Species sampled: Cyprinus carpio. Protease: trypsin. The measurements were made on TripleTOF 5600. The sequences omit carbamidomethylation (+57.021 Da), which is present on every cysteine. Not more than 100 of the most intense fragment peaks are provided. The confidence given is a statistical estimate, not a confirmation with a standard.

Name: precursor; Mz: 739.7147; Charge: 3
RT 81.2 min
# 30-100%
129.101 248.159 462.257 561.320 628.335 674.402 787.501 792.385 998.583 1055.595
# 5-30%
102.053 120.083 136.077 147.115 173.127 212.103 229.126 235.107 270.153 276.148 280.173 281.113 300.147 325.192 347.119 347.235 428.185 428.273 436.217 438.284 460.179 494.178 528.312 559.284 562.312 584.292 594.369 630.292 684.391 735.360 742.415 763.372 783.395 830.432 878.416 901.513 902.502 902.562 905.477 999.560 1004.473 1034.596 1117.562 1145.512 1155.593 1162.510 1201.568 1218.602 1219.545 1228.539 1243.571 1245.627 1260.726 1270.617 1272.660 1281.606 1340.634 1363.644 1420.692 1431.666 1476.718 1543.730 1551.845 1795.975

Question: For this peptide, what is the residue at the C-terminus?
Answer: K (lysine).

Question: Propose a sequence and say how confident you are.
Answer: KIWCFGPDGTGPNLLVDVTK (0.99)

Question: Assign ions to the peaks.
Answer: 561.32 y5; 674.40 y6; 462.26 y4; 792.39 b6; 129.10 y1-18; 998.58 y9; 248.16 y2; 787.50 y7; 1055.60 y10; 1543.73 b14; 735.36 b5; 1219.55 b11; 212.10 int(PN); 428.27 b3; 120.08 Imm-F; 147.12 y1; 763.37 b14-18^2; 1201.57 b11-18; 347.12 int(WC); 347.24 y3; 436.22 b7-18^2; 528.31 y10^2; 1004.47 b8; 1145.51 b10-17